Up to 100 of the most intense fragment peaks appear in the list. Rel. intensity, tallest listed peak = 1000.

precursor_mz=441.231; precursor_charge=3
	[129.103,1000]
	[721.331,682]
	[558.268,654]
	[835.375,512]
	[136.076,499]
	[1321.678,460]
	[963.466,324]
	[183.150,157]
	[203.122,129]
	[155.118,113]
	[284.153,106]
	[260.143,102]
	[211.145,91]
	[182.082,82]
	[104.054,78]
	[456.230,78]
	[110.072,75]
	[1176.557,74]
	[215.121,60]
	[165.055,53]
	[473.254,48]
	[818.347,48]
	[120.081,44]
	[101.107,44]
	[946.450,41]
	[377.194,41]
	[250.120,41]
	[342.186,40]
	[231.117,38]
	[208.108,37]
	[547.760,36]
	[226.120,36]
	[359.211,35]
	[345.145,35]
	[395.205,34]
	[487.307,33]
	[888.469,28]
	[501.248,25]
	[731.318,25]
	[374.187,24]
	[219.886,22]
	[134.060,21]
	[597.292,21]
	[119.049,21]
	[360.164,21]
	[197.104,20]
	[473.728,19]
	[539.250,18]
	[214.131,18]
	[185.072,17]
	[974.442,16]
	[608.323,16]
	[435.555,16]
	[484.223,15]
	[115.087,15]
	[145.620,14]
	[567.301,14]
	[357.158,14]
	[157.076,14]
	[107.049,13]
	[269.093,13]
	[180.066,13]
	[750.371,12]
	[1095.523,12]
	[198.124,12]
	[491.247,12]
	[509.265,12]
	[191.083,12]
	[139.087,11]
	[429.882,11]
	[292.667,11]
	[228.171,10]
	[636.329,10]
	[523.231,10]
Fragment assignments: y5 721.331, y4 558.268, y6 835.375, Y immonium 136.076, prec 1321.678, y7 963.466, VM-CO internal 203.122, MK internal 260.143, b2-NH3 211.145, y1 182.082, M immonium 104.054, y9-NH3 1176.557, VMKN internal 473.254, y6-NH3 818.347, a1 101.107, y7-NH3 946.450, YGR internal 377.194, b3-NH3 342.186, VM internal 231.117, y8 2+ 547.760, b3 359.211, y2 345.145, b4 487.307, y3 501.248, MKN internal 374.187, y9 2+ 597.292, y7-NH3 2+ 473.728, y8-NH3 2+ 539.250, GR internal 214.131, prec-NH3 3+ 435.555, y3-NH3 484.223, b5-NH3 2+ 292.667, b2 228.171
Peptide matches: {"KVMKNYGRYY": "very strong"}
Modified residues: none | Calculated monoisotopic mass: 1320.6649 Da | Backbone bonds with an ion: 9 of 9 | Protein match: Gamma-glutamyl hydrolase (GGH, Q92820) | Protein positions: 46-55 | Order not fixed by the main ion series: none

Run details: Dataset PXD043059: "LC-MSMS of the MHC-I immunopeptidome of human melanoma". Sample organism: Homo sapiens. Sample preparation did not include digestion with a protease. The spectra were recorded on orbitrap.